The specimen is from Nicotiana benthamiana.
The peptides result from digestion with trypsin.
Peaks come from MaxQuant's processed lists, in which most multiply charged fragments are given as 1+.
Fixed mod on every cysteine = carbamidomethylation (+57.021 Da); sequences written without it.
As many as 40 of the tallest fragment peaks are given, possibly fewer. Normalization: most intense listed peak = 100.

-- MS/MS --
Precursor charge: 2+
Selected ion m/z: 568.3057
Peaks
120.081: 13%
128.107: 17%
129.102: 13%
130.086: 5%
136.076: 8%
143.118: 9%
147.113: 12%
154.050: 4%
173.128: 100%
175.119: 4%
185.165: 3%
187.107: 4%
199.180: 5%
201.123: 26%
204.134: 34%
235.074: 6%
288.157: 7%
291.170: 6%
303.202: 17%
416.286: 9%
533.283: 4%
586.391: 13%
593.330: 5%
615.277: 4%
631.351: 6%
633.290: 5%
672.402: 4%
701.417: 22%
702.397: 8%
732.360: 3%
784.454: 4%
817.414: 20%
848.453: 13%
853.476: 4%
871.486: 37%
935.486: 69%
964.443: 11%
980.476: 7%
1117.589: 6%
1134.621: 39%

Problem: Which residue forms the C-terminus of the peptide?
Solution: Lysine, written K.

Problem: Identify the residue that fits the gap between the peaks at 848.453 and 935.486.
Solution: Spacing 87.033 -> serine (S), residue mass 87.032.

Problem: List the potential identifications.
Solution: SLSM[Oxidation]DGLLVGK
How sure: 99%

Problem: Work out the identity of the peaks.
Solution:
* 147.11 = y1
* 204.13 = y2
* 303.20 = y3
* 416.29 = y4
* 586.39 = y6
* 701.42 = y7
* 848.45 = y8
* 935.49 = y9
* 201.12 = b2
* 288.16 = b3
* 129.10 = y1-H2O
* 130.09 = y1-NH3
* 187.11 = y2-NH3
* 784.45 = y8-CH4SO
* 871.49 = y9-CH4SO
* 173.13 = a2
* 235.07 = SM[Oxidation] internal

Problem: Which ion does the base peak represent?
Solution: You are looking at a2 at m/z 173.128, which corresponds to the first 2 residues (SL), charge 1+, minus CO.

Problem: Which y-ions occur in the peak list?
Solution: y1, y2, y3, y4, y6, y7, y8 and y9.